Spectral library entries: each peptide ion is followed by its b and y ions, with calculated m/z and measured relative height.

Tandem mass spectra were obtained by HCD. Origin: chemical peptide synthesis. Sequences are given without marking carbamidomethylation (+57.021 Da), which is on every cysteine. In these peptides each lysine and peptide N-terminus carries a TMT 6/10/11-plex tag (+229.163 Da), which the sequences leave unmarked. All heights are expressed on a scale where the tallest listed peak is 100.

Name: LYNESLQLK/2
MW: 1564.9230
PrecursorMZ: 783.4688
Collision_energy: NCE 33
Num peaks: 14
343.254 76 b1
376.276 100 y1
489.360 32 y2
506.318 31 b2
617.418 20 y3
620.361 14 b3
730.502 15 y4
749.403 28 b4
817.534 30 y5
836.435 22 b5
946.577 9 y6
949.519 11 b6
1060.620 16 y7
1077.578 19 b7

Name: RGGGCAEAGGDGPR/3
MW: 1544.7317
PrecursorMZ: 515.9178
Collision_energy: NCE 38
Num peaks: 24
175.119 14 y1
272.172 4 y2
279.172 5 b4^2+
329.193 90 y3
359.187 12 b5^2+
394.705 12 b6^2+
415.194 2 y9^2+
444.220 3 y4
459.227 45 b7^2+
494.745 15 b8^2+
501.242 5 y5
523.256 13 b9^2+
551.767 8 b10^2+
557.336 2 b4
558.263 22 y6
609.280 100 b11^2+
629.300 25 y7
637.791 16 b12^2+
686.317 4 b13^2+
717.366 2 b5
758.343 9 y8
788.404 4 b6
829.380 4 y9
917.446 5 b7

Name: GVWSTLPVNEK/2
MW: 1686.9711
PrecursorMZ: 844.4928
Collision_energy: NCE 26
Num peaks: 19
287.192 10 b1
376.276 25 y1
386.260 38 b2
505.318 8 y2
572.339 20 b3
619.361 16 y3
659.371 15 b4
718.430 3 y4
760.419 26 b5
815.482 100 y5
873.503 62 b6
928.567 15 y6
1029.614 10 y7
1069.624 6 b8
1116.646 16 y8
1183.667 3 b9
1302.725 17 y9
1312.710 8 b10
1401.794 2 y10

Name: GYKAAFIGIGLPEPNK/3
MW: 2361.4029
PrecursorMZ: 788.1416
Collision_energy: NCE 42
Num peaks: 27
287.192 5 b1
294.189 15 y3^2+
376.276 39 y1
404.260 5 b3^2+
439.779 20 b4^2+
450.255 4 b2
475.297 66 b5^2+
490.319 19 y2
548.831 73 y8^2+
587.371 100 y3
605.373 26 b7^2+
633.884 64 y10^2+
690.426 8 b9^2+
716.414 7 y4
718.937 16 b10^2+
778.456 1 y13^2+
807.513 7 b3
813.467 23 y5
878.550 7 b4
926.551 1 y6
949.587 10 b5
983.572 2 y7
1096.656 8 y8
1209.740 2 b7
1266.761 5 y10
1379.845 1 b9
1436.867 2 b10

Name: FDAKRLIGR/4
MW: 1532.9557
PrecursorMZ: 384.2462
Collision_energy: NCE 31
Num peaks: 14
175.119 11 y1
232.140 12 y2
307.708 2 y5^2+
345.224 21 y3
348.240 100 y7^3+
359.559 8 b5^3+
377.239 10 b1
386.582 6 y8^3+
397.253 2 b6^3+
453.955 9 b8^3+
458.309 22 y4
460.784 18 b4^2+
492.266 72 b2
563.303 2 b3

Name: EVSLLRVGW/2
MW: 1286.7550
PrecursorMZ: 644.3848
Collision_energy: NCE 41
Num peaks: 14
205.097 22 y1
262.119 27 y2
359.213 60 b1
361.187 3 y3
458.281 32 b2
464.295 29 b6^2+
513.829 2 b7^2+
517.288 11 y4
542.340 4 b8^2+
545.313 80 b3
658.397 100 b4
771.481 37 b5
830.488 22 y7
929.557 37 y8

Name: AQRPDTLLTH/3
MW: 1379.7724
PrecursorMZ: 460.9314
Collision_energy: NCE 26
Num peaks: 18
156.077 100 y1
257.124 16 y2
293.187 11 b3^2+
301.207 3 b1
370.208 3 y3
398.714 1 y7^2+
399.227 32 b5^2+
429.266 3 b2
449.751 11 b6^2+
483.293 2 y4
506.293 26 b7^2+
562.835 61 b8^2+
584.340 7 y5
613.359 88 b9^2+
699.367 1 y6
796.420 4 y7
1011.578 3 b7
1124.662 1 b8

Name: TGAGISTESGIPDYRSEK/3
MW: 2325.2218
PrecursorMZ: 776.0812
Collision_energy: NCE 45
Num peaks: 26
253.163 2 y2^2+
331.218 29 b1
374.729 5 y4^2+
376.276 45 y1
388.239 36 b2
456.261 70 y5^2+
459.276 43 b3
505.318 16 y2
516.298 100 b4
562.301 4 y7^2+
592.350 51 y3
629.382 40 b5
690.870 1 y10^2+
716.414 24 b6
748.451 2 y4
755.391 41 y11^2+
817.462 10 b7
911.515 35 y5
946.504 12 b8
1026.542 3 y6
1033.536 10 b9
1090.558 15 b10
1123.594 8 y7
1203.642 2 b11
1293.700 2 y9
1380.732 2 y10

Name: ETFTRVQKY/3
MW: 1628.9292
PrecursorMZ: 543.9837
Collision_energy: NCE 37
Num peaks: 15
182.081 17 y1
359.213 37 b1
432.742 36 b5^2+
460.260 58 b2
461.787 5 y5^2+
512.311 12 y6^2+
539.339 100 y2
546.306 16 b7^2+
585.845 17 y7^2+
607.329 95 b3
636.369 91 y8^2+
667.398 89 y3
708.377 34 b4
766.466 70 y4
1091.605 7 b7

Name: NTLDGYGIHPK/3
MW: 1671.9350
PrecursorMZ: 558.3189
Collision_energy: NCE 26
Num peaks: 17
237.168 3 y2^2+
305.697 31 y3^2+
344.213 1 b1
362.239 2 y4^2+
376.276 6 y1
390.750 4 y5^2+
445.261 1 b2
473.328 100 y2
500.793 19 y7^2+
600.814 52 b9^2+
610.387 12 y3
649.341 1 b10^2+
673.372 16 b4
730.393 6 b5
893.457 5 b6
950.478 24 b7
1063.562 35 b8

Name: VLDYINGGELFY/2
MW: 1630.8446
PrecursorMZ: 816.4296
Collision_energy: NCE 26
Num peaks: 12
182.081 6 y1
329.150 30 y2
442.234 2 y3
442.323 3 b2
557.350 9 b3
720.413 20 b4
833.497 62 b5
947.540 30 b6
1004.561 9 b7
1061.583 11 b8
1190.625 100 b9
1303.710 66 b10